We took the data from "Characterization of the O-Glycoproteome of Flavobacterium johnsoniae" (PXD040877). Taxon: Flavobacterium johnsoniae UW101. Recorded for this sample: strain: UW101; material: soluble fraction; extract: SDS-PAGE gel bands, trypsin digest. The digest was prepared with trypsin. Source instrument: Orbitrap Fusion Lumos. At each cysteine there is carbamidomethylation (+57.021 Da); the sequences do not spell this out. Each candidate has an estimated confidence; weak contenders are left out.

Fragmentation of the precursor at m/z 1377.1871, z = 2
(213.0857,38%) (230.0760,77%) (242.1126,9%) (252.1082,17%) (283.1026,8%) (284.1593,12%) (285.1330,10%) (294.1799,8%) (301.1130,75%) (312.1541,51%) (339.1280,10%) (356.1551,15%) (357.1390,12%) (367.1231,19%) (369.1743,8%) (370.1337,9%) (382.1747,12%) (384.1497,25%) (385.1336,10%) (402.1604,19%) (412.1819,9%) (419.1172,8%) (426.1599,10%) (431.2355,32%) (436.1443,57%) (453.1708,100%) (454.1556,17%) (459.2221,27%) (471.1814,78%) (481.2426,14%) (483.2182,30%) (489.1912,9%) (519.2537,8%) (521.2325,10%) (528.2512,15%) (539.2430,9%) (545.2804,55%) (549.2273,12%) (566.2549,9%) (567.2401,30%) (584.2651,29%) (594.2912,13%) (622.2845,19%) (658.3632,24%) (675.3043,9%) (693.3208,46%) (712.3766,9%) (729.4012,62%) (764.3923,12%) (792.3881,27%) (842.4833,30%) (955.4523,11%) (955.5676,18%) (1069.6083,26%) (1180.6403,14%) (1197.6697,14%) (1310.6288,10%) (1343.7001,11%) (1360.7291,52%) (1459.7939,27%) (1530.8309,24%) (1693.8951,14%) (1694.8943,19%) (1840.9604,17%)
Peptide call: DNATSIPDVFYAVYQNIIAINHFK [99%]
PTMs: none; Molecular formula: C128H189N31O37; Error: -9.6 ppm; Intensity explained: 69%; Cleavages seen: 18 of 23; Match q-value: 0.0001; Measured neutral mass: 2752.360 Da; Order not shown by the fragments: D1-N2, I6-V9, F23-K24
Ion assignments: 294.1799 [y2]; 431.2355 [y3]; 545.2804 [y4]; 658.3632 [y5]; 729.4012 [y6]; 842.4833 [y7]; 955.5676 [y8]; 1069.6083 [y9]; 1197.6697 [y10]; 1360.7291 [y11]; 1459.7939 [y12]; 1530.8309 [y13]; 1693.8951 [y14]; 1840.9604 [y15]; 230.0760 [b2]; 301.1130 [b3]; 402.1604 [b4]; 489.1912 [b5]; 528.2512 [y4-NH3]; 712.3766 [y6-NH3]; 1180.6403 [y10-NH3]; 1343.7001 [y11-NH3]; 283.1026 [b3-H2O]; 384.1497 [b4-H2O]; 385.1336 [b4-NH3]; 471.1814 [b5-H2O]; 584.2651 [b6-H2O]; 213.0857 [int(PD)]; 252.1082 [int(NH)]; 285.1330 [int(HF)]; 312.1541 [int(PDV)]; 382.1747 [int(FYA)]; 459.2221 [int(PDVF)]; 481.2426 [int(VFYA)]; 519.2537 [int(YQNI)]; 622.2845 [int(PDVFY)]; 693.3208 [int(PDVFYA)]; 1694.8943 [y14 iso1]